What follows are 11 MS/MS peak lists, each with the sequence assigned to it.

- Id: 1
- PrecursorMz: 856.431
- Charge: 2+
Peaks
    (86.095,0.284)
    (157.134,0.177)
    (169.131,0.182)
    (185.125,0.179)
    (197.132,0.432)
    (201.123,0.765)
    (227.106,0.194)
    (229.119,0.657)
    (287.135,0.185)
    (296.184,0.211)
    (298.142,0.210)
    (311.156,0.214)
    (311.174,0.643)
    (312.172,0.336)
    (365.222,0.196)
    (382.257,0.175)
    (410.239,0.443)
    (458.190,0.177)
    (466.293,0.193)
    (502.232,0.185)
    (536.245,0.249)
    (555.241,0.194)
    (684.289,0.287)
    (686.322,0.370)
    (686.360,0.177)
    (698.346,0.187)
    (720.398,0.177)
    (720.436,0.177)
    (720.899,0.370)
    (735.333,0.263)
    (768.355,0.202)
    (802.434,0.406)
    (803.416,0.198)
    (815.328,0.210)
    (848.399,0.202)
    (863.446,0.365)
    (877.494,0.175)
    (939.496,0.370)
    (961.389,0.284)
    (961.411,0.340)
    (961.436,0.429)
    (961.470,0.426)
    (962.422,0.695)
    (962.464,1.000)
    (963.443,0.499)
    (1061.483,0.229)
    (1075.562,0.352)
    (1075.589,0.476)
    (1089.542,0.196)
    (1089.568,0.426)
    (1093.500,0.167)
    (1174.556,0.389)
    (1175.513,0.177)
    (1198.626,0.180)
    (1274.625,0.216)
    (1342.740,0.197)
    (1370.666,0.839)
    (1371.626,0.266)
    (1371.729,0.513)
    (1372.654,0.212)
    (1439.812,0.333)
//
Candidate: EVIPVNVPEAQEEMK
Chance of being right: 90%
Modifications: none; Residues whose order the peaks leave open: E1-V2, P4-V5, N6-V7, P8-E9, A10-Q11, E12-K15
Assigned peaks: 1370.666 = y12 | 201.123 = a2 | 229.119 = b2 | 961.436 = y8 | 1174.556 = y10 | 86.095 = imm(L/I) | 735.333 = y6 | 536.245 = y4

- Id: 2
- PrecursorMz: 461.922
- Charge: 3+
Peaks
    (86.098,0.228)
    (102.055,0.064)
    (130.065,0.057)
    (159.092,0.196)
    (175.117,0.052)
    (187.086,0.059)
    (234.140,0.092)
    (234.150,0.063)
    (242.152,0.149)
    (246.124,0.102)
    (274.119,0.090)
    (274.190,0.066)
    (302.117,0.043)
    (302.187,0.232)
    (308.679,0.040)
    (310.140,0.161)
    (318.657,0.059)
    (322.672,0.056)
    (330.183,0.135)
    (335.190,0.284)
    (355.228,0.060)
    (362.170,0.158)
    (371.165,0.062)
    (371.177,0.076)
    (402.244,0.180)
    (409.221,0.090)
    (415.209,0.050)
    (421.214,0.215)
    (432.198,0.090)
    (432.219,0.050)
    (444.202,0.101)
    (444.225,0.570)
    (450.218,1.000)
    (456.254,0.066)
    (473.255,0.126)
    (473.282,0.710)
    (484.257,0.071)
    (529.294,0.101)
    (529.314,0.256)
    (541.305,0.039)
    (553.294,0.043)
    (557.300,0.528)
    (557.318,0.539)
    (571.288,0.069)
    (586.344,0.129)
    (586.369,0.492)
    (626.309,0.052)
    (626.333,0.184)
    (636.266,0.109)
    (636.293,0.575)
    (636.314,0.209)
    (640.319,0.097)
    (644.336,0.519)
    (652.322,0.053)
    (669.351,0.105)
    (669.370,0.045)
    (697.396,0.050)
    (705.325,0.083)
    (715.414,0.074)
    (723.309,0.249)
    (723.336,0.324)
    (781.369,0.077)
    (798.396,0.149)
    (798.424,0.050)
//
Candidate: LQLANEEIAQVR
Chance of being right: 99%
Modifications: none; Residues whose order the peaks leave open: L1-Q2, A4-E6
Assigned peaks: 473.282 = y4 | 586.369 = y5 | 86.098 = imm(L/I) | 402.244 = y3 | 798.396 = b7 | 242.152 = b2 | 669.351 = b6 | 781.369 = b7-17 | 715.414 = y6 | 456.254 = precursor-17(3+) | 274.190 = y2 | 102.055 = imm(E) | 355.228 = b3 | 652.322 = b6-17 | 175.117 = y1 | 697.396 = y6-18

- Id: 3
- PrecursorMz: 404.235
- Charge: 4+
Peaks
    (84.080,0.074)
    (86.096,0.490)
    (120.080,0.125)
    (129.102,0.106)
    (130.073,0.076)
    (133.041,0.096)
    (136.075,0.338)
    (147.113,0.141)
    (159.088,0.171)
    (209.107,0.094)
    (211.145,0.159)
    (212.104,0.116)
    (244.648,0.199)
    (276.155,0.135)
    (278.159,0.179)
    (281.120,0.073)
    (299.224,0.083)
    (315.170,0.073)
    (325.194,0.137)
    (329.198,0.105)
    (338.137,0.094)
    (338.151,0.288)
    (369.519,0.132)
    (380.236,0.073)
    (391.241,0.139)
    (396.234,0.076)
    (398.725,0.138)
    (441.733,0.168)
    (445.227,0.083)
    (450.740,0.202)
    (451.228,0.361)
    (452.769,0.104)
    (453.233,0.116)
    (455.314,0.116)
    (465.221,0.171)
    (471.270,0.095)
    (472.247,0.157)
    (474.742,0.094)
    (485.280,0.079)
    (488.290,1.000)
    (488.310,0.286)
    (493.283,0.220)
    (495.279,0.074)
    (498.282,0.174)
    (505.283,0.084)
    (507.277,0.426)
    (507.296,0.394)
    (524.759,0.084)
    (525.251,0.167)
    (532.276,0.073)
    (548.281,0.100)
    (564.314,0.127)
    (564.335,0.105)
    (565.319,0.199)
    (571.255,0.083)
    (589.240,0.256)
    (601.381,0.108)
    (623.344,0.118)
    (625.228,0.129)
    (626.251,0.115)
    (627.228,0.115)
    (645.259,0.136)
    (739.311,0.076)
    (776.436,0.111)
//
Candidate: RGLKPSC[Carbamidomethyl]TIIPLMK
Chance of being right: 90%
Modifications: carbamidomethylation on C7; Residues whose order the peaks leave open: R1-K4, P5-T8, L12-M13
Assigned peaks: 488.290 = y4 | 86.096 = imm(L/I) | 507.277 = b9(2+) | 450.740 = b8(2+) | 244.648 = y4(2+) | 498.282 = b9-18(2+) | 441.733 = b8-18(2+) | 147.113 = y1 | 391.241 = y3 | 455.314 = b4 | 601.381 = y5 | 129.102 = y1-18 | 471.270 = y4-17 | 299.224 = a3 | 84.080 = imm(K-17)

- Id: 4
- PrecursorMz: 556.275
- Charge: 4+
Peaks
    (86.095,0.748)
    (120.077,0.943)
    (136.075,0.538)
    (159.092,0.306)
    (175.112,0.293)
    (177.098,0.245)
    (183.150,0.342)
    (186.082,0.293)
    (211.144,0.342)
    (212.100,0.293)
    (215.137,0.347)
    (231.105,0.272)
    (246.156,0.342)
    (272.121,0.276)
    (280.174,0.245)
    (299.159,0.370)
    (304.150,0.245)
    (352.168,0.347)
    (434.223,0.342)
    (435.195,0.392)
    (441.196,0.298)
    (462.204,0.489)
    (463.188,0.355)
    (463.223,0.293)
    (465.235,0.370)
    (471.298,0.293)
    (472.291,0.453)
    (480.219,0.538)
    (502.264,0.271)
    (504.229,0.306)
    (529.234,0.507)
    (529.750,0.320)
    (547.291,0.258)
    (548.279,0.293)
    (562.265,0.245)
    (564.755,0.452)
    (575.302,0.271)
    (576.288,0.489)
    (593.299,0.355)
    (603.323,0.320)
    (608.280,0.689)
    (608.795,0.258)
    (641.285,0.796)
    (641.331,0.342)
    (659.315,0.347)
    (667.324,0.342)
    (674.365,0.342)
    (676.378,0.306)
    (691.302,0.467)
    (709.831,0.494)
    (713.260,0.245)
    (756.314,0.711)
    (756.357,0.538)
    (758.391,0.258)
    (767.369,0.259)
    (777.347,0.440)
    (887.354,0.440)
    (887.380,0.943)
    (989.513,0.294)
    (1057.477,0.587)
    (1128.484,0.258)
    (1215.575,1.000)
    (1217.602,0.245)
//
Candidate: QFGFIVLTTSAGIMDHEEAR
Chance of being right: 90%
Modifications: none; Residues whose order the peaks leave open: Q1-F4, V6-T9, G12-I13, A19-R20
Assigned peaks: 120.077 = imm(F) | 887.380 = y7 | 641.285 = y5 | 86.095 = imm(L/I) | 756.314 = y6 | 608.280 = y11(2+) | 1057.477 = y9 | 480.219 = b4 | 529.234 = y9(2+) | 462.204 = b4-18 | 576.288 = b5-17 | 564.755 = y10(2+) | 463.188 = b4-17 | 593.299 = b5 | 246.156 = y2 | 674.365 = b6-18 | 504.229 = y4 | 575.302 = b5-18 | 1128.484 = y10

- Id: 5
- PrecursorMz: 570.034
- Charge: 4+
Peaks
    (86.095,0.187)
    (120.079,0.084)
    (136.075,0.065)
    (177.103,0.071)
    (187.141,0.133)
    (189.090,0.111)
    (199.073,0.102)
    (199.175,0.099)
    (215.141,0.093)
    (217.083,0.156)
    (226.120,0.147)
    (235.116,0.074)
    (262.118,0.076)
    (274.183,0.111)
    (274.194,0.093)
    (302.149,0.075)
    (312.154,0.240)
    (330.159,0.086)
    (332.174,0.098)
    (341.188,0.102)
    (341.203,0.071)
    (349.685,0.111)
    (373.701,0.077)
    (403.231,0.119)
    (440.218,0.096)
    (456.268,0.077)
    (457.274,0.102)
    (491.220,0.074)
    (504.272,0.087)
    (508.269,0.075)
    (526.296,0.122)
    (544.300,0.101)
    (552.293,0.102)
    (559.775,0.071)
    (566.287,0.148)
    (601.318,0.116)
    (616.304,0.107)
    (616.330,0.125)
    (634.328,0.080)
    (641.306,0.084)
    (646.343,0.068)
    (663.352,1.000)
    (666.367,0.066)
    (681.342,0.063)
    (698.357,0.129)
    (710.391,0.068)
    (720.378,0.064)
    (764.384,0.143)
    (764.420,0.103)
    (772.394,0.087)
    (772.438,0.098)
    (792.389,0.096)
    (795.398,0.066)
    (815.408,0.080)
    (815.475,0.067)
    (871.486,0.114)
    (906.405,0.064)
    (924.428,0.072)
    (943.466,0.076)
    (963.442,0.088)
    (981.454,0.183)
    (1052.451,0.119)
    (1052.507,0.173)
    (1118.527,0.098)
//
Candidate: GPAIGIDLGTTYSC[Carbamidomethyl]VGVFQHGK
Chance of being right: 90%
Modifications: carbamidomethylation on C14; Residues whose order the peaks leave open: G1-A3, I4-T11, S13-C14, V15-V17, F18-Q19, H20-K22
Assigned peaks: 86.095 = imm(L/I) | 226.120 = b3 | 698.357 = y6-17 | 616.330 = y5 | 871.486 = y8 | 349.685 = y6-17(2+) | 341.188 = y3 | 1118.527 = y10 | 120.079 = imm(F) | 641.306 = y11(2+) | 559.775 = y10(2+) | 136.075 = imm(Y)

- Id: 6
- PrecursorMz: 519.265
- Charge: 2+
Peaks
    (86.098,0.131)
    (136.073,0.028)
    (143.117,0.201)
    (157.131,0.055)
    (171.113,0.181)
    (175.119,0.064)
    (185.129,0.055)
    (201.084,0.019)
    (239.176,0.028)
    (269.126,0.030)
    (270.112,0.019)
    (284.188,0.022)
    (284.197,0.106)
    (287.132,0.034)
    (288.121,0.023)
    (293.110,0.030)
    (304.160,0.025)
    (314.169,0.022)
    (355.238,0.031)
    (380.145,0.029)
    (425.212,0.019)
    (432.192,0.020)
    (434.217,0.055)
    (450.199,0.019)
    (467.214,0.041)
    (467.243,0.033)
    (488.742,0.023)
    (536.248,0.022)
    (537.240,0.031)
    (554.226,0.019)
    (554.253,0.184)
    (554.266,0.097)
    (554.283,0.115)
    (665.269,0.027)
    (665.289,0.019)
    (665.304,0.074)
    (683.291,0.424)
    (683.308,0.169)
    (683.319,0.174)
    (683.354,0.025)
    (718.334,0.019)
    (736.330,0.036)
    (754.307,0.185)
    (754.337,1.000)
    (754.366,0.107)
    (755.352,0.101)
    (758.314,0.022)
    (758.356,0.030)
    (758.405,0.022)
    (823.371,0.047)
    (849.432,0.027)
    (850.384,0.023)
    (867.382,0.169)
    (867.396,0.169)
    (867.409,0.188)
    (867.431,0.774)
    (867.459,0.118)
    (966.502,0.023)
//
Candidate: AVLAESYER
Chance of being right: 99%
Modifications: none; Residues whose order the peaks leave open: S6-Y7
Assigned peaks: 754.337 = y6 | 867.431 = y7 | 683.291 = y5 | 143.117 = a2 | 554.253 = y4 | 171.113 = b2 | 86.098 = imm(L/I) | 284.197 = b3 | 175.119 = y1 | 185.129 = int. LA | 434.217 = y7(2+) | 736.330 = y6-18 | 287.132 = y2-17 | 537.240 = y4-17 | 355.238 = b4 | 380.145 = int. ESY | 136.073 = imm(Y) | 304.160 = y2 | 966.502 = y8 | 288.121 = int. AES | 850.384 = y7-17 | 314.169 = int. LAE | 536.248 = y4-18 | 450.199 = y3-17 | 665.289 = y5-18 | 425.212 = y7-18(2+)

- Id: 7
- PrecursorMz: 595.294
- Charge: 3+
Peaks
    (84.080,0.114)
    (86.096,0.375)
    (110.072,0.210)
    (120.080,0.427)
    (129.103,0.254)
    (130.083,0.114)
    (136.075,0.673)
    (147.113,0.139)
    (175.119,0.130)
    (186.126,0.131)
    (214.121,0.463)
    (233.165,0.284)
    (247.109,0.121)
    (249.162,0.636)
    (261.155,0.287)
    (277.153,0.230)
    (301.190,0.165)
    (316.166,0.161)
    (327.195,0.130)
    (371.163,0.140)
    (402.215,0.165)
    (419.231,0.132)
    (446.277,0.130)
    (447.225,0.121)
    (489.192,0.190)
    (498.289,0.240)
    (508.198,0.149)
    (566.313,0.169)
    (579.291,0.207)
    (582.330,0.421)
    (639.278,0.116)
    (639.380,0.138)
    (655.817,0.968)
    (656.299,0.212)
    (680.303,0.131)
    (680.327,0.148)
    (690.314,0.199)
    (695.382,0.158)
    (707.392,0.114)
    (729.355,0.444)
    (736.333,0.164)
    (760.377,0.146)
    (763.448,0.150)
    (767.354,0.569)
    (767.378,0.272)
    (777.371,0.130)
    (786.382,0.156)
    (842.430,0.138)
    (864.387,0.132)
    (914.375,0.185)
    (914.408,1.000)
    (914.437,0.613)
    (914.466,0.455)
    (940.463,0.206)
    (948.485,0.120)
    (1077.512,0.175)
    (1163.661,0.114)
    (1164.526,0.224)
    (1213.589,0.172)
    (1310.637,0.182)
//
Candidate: GGVLFPGTDHIDQWNK
Chance of being right: 90%
Modifications: none; Residues whose order the peaks leave open: G1-V3, G7-D9, D12-W14
Assigned peaks: 655.817 = y11(2+) | 214.121 = b3 | 729.355 = y12(2+) | 120.080 = imm(F) | 86.096 = imm(L/I) | 261.155 = y2 | 129.103 = y1-18 | 110.072 = imm(H) | 940.463 = y7 | 690.314 = y5 | 1310.637 = y11 | 1213.589 = y10 | 402.215 = y6(2+) | 786.382 = y6-17 | 147.113 = y1 | 186.126 = a3 | 777.371 = y13-17(2+)

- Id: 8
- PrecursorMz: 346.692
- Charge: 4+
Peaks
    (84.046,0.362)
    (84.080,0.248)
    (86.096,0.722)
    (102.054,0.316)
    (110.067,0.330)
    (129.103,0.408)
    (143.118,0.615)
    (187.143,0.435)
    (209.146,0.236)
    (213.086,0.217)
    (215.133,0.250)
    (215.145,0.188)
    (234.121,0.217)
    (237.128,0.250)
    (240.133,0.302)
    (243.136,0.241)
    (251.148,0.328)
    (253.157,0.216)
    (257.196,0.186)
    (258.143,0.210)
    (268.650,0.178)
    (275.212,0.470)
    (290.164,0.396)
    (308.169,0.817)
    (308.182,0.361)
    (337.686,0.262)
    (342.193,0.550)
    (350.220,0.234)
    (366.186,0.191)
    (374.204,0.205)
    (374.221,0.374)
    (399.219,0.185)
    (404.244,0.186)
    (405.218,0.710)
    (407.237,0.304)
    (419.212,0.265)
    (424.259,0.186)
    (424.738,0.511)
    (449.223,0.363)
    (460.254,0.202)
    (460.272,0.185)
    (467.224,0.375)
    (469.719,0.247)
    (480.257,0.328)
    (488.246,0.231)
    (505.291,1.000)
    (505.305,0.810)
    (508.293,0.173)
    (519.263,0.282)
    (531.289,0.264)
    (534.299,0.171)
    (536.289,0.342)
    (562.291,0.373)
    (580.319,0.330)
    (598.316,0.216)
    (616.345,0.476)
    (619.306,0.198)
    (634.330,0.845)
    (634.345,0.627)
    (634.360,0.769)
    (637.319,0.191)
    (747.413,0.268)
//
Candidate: GIHVETLETEKK
Chance of being right: 99%
Modifications: none; Residues whose order the peaks leave open: G1-I2
Assigned peaks: 505.291 = y4 | 308.169 = b3 | 86.096 = imm(L/I) | 405.218 = y10(3+) | 634.345 = y5 | 143.118 = a2 | 342.193 = precursor-18(4+) | 424.738 = y7(2+) | 275.212 = y2 | 129.103 = y1-18 | 290.164 = b3-18 | 467.224 = int. HVET | 374.221 = y6(2+) | 536.289 = b5 | 251.148 = int. IH | 480.257 = y8-18(2+) | 102.054 = imm(E) | 407.237 = b4 | 240.133 = int. EK-18 | 747.413 = y6 | 84.080 = imm(K-17) | 350.220 = int. IHV | 253.157 = y4(2+) | 598.316 = y10-18(2+) | 258.143 = int. EK | 637.319 = b6 | 257.196 = y2-18 | 404.244 = y3 | 268.650 = b5(2+)

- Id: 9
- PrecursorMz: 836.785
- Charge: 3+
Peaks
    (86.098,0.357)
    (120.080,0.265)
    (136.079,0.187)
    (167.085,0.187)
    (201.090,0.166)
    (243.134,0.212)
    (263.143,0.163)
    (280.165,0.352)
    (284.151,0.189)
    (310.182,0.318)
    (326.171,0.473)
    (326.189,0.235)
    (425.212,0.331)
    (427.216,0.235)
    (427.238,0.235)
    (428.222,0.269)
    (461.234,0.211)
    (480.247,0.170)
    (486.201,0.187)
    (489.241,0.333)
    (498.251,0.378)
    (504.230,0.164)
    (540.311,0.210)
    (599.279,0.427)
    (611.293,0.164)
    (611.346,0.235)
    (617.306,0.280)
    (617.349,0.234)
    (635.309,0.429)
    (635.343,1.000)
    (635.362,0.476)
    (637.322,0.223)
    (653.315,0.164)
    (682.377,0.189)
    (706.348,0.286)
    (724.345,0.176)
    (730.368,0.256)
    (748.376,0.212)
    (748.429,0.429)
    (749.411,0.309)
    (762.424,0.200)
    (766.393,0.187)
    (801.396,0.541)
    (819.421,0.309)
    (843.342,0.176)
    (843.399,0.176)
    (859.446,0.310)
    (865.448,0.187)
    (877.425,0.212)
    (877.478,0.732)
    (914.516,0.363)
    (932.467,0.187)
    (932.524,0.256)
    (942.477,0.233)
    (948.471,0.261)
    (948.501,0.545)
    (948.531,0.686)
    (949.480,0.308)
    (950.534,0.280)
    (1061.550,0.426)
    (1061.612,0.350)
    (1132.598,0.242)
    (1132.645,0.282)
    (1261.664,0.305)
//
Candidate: ISTYSTIAIPSIEAIAELPLDYK
Chance of being right: 90%
Modifications: none; Residues whose order the peaks leave open: I1-T6, A8-I9, P10-I12, P19-L20, Y22-K23
Assigned peaks: 635.343 = y5 | 877.478 = y7 | 948.501 = y8 | 326.171 = int. PLD | 635.309 = b6-18 | 748.429 = y6 | 86.098 = imm(L/I) | 1061.612 = y9 | 425.212 = y3 | 310.182 = y2 | 859.446 = y7-18 | 819.421 = b8-18 | 1261.664 = y11 | 1132.645 = y10 | 950.534 = b9 | 932.524 = b9-18 | 611.346 = int. PSIEAI | 748.376 = b7-18 | 766.393 = b7 | 136.079 = imm(Y) | 653.315 = b6

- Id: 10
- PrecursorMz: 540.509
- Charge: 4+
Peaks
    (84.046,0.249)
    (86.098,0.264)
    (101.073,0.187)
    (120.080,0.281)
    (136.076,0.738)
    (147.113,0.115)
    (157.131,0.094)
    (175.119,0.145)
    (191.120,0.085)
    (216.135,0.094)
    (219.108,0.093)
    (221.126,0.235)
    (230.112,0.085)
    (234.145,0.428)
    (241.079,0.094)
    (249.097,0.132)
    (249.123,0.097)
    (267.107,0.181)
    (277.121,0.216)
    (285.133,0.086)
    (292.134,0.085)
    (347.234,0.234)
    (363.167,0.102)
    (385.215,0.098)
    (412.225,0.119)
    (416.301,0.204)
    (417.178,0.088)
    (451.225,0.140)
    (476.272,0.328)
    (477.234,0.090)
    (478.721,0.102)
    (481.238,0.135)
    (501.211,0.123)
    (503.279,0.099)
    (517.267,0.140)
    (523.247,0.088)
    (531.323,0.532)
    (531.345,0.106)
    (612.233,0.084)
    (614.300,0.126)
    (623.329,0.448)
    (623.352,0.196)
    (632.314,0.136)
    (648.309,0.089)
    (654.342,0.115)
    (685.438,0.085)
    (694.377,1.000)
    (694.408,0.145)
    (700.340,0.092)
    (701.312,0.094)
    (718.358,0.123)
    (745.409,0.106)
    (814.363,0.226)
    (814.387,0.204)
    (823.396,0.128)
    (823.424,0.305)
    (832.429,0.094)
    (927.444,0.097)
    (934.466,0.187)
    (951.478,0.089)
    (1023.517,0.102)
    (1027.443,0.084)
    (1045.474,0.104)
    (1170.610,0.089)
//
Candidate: QTTVSNSQQAYQEAFEISK
Chance of being right: 99%
Modifications: none; Residues whose order the peaks leave open: Q1-T2, T3-S5, N6-A10
Assigned peaks: 694.377 = y6 | 136.076 = imm(Y) | 623.329 = y5 | 234.145 = y2 | 476.272 = y4 | 823.424 = y7 | 120.080 = imm(F) | 86.098 = imm(L/I) | 84.046 = imm(E-18) | 347.234 = y3 | 277.121 = int. FE | 101.073 = a1 | 934.466 = y8-17 | 517.267 = b5 | 412.225 = b4-18 | 147.113 = y1 | 1045.474 = b10 | 363.167 = int. QAY | 249.123 = int. FE-28 | 216.135 = y2-18 | 701.312 = b7-17 | 700.340 = b7-18 | 477.234 = int. FEIS | 951.478 = y8 | 648.309 = y11-18(2+) | 230.112 = b2

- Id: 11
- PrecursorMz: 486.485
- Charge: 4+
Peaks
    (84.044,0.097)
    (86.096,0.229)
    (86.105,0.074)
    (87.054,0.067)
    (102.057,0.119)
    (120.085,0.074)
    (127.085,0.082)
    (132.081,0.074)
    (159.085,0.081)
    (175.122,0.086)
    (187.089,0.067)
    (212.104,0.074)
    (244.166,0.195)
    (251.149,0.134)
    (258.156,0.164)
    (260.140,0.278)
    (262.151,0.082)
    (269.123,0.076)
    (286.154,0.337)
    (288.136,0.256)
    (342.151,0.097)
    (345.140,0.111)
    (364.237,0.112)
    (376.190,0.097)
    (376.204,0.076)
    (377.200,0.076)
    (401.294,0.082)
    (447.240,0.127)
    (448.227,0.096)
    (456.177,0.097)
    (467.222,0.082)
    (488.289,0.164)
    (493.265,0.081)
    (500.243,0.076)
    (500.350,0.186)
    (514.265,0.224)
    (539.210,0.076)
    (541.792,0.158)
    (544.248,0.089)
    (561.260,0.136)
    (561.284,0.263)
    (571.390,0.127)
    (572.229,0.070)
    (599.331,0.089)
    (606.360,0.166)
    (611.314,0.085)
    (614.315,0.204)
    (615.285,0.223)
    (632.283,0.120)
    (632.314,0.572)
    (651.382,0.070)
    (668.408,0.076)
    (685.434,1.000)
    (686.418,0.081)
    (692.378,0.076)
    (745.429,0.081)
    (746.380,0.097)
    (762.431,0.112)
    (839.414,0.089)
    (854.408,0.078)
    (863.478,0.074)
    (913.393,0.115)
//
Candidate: VWLDPNETNEIANANSR
Chance of being right: 99%
Modifications: none; Residues whose order the peaks leave open: V1-W2, L3-D4, N6-E7, T8-I11
Assigned peaks: 632.314 = y6 | 286.154 = b2 | 561.284 = y5 | 86.096 = imm(L/I) | 514.265 = b4 | 615.285 = y6-17 | 258.156 = a2 | 447.240 = y4 | 102.057 = imm(E) | 345.140 = int. NET | 376.190 = y3 | 456.177 = int. DPNE | 84.044 = imm(E-18) | 544.248 = y5-17 | 175.122 = y1 | 611.314 = b5 | 262.151 = y2 | 854.408 = b7

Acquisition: Derived from Homo sapiens. Tryptic peptides from 4 µg cell lysate, injected onto 2 m monolithic silica C18 capillary column (100 µm i.d.), 8 h gradient at 500 nL/min, TripleTOF 5600. Digested with trypsin. The instrument used was TripleTOF 5600.